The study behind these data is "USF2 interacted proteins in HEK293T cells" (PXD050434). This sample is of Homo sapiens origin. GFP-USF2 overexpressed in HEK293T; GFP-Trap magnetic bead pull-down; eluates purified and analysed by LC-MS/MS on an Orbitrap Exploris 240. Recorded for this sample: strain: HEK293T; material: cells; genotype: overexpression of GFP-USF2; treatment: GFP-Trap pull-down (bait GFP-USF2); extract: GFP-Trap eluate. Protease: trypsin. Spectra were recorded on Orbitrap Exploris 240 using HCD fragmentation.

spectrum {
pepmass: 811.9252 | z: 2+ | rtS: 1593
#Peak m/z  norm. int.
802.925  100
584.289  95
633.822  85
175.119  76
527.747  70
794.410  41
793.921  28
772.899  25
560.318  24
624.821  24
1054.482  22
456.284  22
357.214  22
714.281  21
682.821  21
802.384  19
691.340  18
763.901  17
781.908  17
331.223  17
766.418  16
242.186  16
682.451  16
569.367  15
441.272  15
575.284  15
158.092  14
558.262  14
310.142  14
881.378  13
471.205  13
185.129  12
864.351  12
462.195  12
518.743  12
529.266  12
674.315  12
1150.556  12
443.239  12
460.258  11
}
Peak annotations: 802.925 -> p-H2O 2+; 584.289 -> y9 2+; 633.822 -> y10 2+; 175.119 -> y1; 527.747 -> y8 2+; 624.821 -> y10-H2O 2+; 1054.482 -> y8; 456.284 -> b4; 357.214 -> b3; 714.281 -> y5; 682.821 -> y11-NH3 2+; 691.340 -> y11 2+; 331.223 -> y2; 242.186 -> b2; 682.451 -> b6; 569.367 -> b5; 441.272 -> internal DVLL; 575.284 -> y4; 158.092 -> y1-NH3; 558.262 -> y4-NH3; 471.205 -> y7 2+; 462.195 -> y7-H2O 2+; 518.743 -> y8-H2O 2+; 1150.556 -> y9-NH3; 443.239 -> y3-NH3; 460.258 -> y3
Top candidate: LKDVLLQVDDERR with an aluminium ion in place of three protons (+23.958 Da); the site is not settled
Chance of being right: 0.90
From protein: Myosin-9 (MYH9, P35579); Protein's organism: Homo sapiens; Observed mass: 1621.836 Da